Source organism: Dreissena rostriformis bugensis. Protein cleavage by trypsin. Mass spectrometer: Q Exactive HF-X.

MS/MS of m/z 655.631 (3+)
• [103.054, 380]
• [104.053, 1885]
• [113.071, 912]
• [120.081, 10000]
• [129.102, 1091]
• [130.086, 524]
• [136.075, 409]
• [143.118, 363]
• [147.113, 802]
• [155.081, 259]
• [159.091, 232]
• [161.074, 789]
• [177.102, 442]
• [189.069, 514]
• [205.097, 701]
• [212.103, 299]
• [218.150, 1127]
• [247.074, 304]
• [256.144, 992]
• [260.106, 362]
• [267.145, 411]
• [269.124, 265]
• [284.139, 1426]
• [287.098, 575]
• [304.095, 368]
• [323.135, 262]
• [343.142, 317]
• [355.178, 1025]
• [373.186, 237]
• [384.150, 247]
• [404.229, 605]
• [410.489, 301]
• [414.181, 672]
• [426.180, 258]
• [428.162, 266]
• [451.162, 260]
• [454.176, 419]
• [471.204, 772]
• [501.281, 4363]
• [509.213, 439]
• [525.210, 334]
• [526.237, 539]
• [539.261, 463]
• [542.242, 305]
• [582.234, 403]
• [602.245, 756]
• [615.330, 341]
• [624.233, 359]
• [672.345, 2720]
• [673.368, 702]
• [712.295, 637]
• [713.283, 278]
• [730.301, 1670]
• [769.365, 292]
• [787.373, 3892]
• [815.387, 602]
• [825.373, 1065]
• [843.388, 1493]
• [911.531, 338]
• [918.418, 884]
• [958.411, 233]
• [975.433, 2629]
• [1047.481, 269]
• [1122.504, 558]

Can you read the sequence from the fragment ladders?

The precursor ion at m/z 655.631 carries charge 3+, so its neutral mass is 1963.871 Da.

From a start of water plus a proton (19.018), the y ions read from the C-terminal end:
y1 147.113: +128.095 = K
y2 218.150: +71.037 = A
y3 404.229: +186.079 = W
y4 501.281: +97.052 = P
y5 615.330: +114.049 = N
y6 672.345: +57.015 = G
y7 787.373: +115.028 = D
y8 918.418: +131.045 = M
y9 975.433: +57.015 = G
y10 1122.504: +147.071 = F
Final y -> MH+: 842.37 = a gap (residues unknown)

From the N-terminus, the b series, with one proton (1.007) as its origin:
b2 155.081: +154.074 = possibly G + P
b3 212.103: +57.022 = G
b4 343.142: +131.039 = M
b5 471.204: +128.062 = Q
b6 602.245: +131.041 = M
b 730.301: +128.056 = possibly Q, or A + G
b 843.388: +113.087 = L/I
b 1047.481: +204.093 = possibly F + G

So far the sequence reads <gap 154.074>GMQM<gap 128.056>LFGMDGNPWAK, with masses in place of the unread parts. I and L are not distinguished.

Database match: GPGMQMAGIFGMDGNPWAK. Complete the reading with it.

154.074 = GP (calculated 154.074)
128.056 = AG (calculated 128.059)
The whole peptide comes to 1963.874 Da, against 1963.871 measured.

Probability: 99%
Peak assignments:
imm F	120.08
y4	501.28
y7	787.37
y6	672.35
y9	975.43
imm M	104.05
b8	730.30
b9	843.39
int(PW)	284.14
y2	218.15
y1-H2O	129.10
b9-H2O	825.37
int(PWA)	355.18
int(PW-CO)	256.14
y8	918.42
y1	147.11
int(GM-CO)	161.07
b5	471.20
b6	602.25
int(FG)	205.10
int(PGMQ)	414.18
b8-H2O	712.30
y3	404.23
a9	815.39
int(DGN)	287.10
y10	1122.50
y1-NH3	130.09
int(GM)	189.07
int(FG-CO)	177.10
b5-NH3	454.18
int(GMD)	304.10
int(MQ)	260.11
y5	615.33
b4	343.14
int(MD)	247.07
b3	212.10
y7-H2O	769.37
b8-NH3	713.28
b11	1047.48
int(GNP)	269.12
int(FGMD)	451.16
b2	155.08
int(DGNP)	384.15
y9-NH3	958.41
imm W	159.09